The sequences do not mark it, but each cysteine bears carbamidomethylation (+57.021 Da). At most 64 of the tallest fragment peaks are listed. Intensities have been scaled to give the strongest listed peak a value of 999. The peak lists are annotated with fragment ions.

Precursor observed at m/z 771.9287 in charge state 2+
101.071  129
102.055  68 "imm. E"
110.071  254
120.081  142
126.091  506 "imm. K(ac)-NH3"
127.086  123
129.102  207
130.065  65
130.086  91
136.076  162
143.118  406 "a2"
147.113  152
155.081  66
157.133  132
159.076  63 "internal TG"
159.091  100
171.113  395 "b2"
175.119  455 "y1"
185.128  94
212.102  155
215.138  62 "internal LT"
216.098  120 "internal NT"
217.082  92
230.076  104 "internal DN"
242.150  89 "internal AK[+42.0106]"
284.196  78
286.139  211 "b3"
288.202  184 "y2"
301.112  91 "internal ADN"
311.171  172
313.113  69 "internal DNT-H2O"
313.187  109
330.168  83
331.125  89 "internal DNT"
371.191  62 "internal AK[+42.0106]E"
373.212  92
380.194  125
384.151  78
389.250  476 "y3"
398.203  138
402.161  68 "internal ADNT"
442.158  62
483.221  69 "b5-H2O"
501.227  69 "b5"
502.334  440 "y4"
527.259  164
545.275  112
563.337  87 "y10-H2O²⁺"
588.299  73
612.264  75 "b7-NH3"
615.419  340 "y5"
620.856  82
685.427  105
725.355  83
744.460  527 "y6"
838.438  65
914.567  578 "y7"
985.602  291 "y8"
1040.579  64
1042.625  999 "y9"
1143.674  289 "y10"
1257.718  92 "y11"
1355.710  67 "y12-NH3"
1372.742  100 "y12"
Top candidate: VADNTGAK[+42.0106]EILTIR
ID confidence: firm, 99%
Modified residues: acetylation on K8
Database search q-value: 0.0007
From protein: Large ribosomal subunit protein uL14 (rplN, Q9L0D0)
Stretches of unproven order: V1-A2

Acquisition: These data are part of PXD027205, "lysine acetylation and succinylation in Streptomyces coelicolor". organism=Streptomyces coelicolor. Mycelium from TSB with 50 mM glucose was lysed in urea buffer with deacetylase inhibitors, TCA-precipitated and trypsin-digested. Acetyl- or succinyl-lysine peptides were enriched with antibody beads and run by nanoLC-MS/MS, data-dependent top 20, on a Q Exactive Orbitrap. Experimental condition: strain: M145; material: mycelium cells; medium: TSB with 50 mM glucose; time: log phase, 2 days. The protein sample was treated with trypsin for digestion. Spectra were recorded on Q Exactive HF-X using HCD fragmentation.